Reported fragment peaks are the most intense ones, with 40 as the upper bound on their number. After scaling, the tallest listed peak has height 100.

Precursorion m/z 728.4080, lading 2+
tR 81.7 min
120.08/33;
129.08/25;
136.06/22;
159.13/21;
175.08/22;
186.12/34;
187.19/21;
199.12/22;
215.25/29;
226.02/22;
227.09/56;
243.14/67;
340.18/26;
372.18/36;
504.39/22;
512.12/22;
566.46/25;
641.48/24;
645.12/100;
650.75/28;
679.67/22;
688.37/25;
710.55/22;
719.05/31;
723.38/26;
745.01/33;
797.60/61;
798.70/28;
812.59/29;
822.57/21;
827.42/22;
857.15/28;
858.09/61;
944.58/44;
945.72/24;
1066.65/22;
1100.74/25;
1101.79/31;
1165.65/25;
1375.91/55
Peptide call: NAGLGVFPALGIGNR
Estimated confidence: 0.99
Chemical formula: C65H106N20O18; Intensity explained: 34%; Bond coverage: 7 of 14; Observed mass: 1454.801 Da; Residues the ladder does not order: N1-A2, G5-V6, P8-A9, L10-N14
Fragment annotation: imm(F) (120.08) | y1 (175.08) | b2 (186.12) | a3 (215.25) | b3-NH3 (226.02) | b3 (243.14) | precursor-H2O 2+ (719.05) | y8 (797.60) | y8 isotope (798.70) | b9 (827.42) | y9 (944.58) | y9 isotope (945.72) | y11 (1100.74)

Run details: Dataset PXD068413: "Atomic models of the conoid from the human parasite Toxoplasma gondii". Sample origin: Toxoplasma gondii. The digesting enzyme was trypsin. Measured on Orbitrap Eclipse. The fragment scans are low resolution (about ±0.5 m/z).